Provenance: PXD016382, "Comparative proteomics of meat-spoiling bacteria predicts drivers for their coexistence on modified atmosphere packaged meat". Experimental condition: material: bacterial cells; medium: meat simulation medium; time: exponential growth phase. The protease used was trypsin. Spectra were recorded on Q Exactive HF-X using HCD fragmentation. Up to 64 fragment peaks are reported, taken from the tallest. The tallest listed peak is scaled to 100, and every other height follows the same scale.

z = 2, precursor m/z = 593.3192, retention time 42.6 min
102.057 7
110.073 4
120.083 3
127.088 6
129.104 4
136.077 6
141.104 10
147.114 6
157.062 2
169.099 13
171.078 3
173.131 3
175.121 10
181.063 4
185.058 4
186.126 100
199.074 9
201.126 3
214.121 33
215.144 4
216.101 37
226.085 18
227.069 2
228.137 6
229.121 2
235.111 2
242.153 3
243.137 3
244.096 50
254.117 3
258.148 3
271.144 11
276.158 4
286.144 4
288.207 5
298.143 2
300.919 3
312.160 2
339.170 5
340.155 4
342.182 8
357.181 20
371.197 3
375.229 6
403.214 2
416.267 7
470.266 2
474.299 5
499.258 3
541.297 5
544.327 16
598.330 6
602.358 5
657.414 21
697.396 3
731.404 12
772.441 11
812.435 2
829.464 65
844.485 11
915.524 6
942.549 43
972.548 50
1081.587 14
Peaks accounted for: 175.12: y1 +R, 288.21: y2 +I, 416.27: y3 +Q, 544.33: y4 +Q, 657.41: y5 +I, 772.44: y6 +D, 829.46: y7 +G, 942.55: y8 +L, 244.10: b2 +NE, 357.18: b3 +L, 812.44: y7-NH3, 226.09: b2-H2O, 227.07: b2-NH3, 339.17: b3-H2O, 340.16: b3-NH3, 216.10: a2, 201.13: internal DI-CO, 215.14: internal EL-CO, 229.12: internal DI, 242.15: internal IQ, 243.14: internal EL, 286.14: internal LGD, 102.06: imm(E)
Best candidate: NELGDIQQIR
Estimated probability: 90%
Formula: C49H84N16O18
Intensity explained: 47%
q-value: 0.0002
Neutral mass: 1184.624 Da
Looks chimeric with: NVGAIEQVVEK/2 at m/z 593.34, with 147.11: y1, 214.12: b2, 271.14: b3, 276.16: y2, 342.18: b4, 375.23: y3, 474.30: y4, 602.36: y5, 731.40: y6, 844.49: y7, 915.52: y8, 972.55: y9